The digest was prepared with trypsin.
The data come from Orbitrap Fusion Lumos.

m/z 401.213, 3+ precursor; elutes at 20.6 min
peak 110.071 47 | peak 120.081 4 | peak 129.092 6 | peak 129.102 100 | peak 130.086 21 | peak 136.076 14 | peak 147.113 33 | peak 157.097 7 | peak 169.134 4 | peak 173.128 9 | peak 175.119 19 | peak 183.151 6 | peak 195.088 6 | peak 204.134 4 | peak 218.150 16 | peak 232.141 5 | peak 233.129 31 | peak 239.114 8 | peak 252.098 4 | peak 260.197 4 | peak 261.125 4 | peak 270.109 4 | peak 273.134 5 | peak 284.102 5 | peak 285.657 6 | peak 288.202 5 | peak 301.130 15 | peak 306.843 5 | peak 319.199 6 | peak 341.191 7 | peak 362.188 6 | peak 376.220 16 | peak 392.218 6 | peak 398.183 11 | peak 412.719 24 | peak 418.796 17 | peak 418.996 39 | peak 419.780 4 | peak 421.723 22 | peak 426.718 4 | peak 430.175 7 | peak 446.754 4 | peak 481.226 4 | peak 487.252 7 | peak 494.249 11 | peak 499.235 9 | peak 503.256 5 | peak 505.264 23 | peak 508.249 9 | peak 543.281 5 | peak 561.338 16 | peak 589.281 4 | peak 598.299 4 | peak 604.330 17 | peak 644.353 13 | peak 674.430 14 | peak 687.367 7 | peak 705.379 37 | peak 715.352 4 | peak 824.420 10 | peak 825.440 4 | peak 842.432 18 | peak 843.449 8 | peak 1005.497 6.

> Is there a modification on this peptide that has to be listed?
No, nothing to report.

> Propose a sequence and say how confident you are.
{"VPYHTVEGTAK": "confident"}

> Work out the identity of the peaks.
y1-H2O at 129.102, immonium H at 110.071, y7 at 705.379, y1 at 147.113, internal-PY-CO at 233.129, y8-H2O++ at 412.719, y5 at 505.264, y8++ at 421.723, y1-NH3 at 130.086, y8 at 842.432, y6 at 604.330, y2 at 218.150, y4 at 376.220, internal-YH at 301.130, immonium Y at 136.076, internal-PYH at 398.183, y9-H2O++ at 494.249, y8-H2O at 824.420, internal-HT at 239.114, y5-H2O at 487.252, y7-H2O at 687.367, y3 at 319.199, y9 at 1005.497, internal-YH-CO at 273.134, y9++ at 503.256, b5 at 598.299, a2 at 169.134, internal-PY at 261.125